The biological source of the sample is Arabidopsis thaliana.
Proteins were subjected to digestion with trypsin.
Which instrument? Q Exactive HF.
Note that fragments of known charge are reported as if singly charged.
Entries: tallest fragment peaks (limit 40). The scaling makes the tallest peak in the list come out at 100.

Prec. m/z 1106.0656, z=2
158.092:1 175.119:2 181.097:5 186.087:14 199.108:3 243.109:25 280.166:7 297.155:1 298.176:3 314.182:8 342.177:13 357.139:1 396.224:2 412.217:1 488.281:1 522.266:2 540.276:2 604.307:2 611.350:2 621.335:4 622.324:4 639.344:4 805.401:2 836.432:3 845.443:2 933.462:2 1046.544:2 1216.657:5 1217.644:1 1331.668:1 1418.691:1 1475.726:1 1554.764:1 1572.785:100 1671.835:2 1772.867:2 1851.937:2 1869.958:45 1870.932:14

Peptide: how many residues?
It has 22 residues.

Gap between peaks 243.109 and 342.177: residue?
The gap comes to 99.068. The residue that fits is valine (V), residue mass 99.068.

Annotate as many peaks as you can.
a2: 158.092
y1: 175.119
internal PT-H2O: 181.097
b2: 186.087
internal PT: 199.108
b3: 243.109
internal VPT-H2O: 280.166
internal VPT: 298.176
a4: 314.182
b4: 342.177
internal PGSD: 357.139
y4: 488.281
b6-H2O: 522.266
b6: 540.276
a7: 611.350
b7-H2O: 621.335
b7-NH3: 622.324
b7: 639.344
y7: 805.401
y16^2: 836.432
y8: 933.462
y9: 1046.544
y11: 1216.657
y12: 1331.668
y13: 1418.691
y14: 1475.726
y15-H2O: 1554.764
y15: 1572.785
y16: 1671.835
y18-H2O: 1851.937
y18: 1869.958

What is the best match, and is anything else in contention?
NAGVPTVPGSDGLLQSTEEAIR [firm]

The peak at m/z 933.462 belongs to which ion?
The ion observed at m/z 933.462 is y8. It represents the last 8 residues (QSTEEAIR), charge 1+.

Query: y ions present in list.
y1, y4, y7, y8, y9, y11, y12, y13, y14, y15, y16 and y18.

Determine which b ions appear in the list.
b2, b3, b4, b6 and b7.

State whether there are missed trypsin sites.
There are none.